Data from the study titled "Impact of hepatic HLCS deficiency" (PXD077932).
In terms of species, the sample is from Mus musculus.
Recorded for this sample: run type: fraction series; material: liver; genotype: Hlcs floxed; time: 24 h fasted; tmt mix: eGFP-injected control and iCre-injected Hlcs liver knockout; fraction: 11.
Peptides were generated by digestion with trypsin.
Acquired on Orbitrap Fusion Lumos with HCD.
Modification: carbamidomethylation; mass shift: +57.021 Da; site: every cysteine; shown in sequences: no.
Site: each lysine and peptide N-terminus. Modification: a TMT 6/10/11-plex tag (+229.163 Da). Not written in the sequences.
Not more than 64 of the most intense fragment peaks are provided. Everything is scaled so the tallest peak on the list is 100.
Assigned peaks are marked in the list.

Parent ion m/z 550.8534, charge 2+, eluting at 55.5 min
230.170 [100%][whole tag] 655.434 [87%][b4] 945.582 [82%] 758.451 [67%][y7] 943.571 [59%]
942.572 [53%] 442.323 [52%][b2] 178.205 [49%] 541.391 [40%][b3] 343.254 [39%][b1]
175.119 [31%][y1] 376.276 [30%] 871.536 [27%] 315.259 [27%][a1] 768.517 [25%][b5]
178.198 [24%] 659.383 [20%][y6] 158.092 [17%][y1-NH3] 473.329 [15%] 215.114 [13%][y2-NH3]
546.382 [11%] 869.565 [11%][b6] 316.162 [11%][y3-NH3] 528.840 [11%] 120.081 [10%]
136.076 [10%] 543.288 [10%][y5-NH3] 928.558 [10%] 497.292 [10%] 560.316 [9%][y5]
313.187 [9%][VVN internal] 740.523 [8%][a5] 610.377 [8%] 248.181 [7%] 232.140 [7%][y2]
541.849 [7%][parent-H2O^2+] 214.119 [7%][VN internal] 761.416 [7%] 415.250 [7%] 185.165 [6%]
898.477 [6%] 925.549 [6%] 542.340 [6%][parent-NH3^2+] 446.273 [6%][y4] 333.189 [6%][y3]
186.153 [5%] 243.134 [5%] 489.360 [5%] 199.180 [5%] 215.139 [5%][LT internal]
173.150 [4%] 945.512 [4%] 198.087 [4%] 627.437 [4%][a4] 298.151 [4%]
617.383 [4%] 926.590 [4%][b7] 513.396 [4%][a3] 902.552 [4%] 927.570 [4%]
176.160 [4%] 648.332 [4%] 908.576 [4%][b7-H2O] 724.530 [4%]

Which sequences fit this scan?
IVVNLTGR
Match confidence: very high, 99%
Not ruled out: none

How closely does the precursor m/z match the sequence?
theoretical_mz=550.8531; error=+0.6 ppm.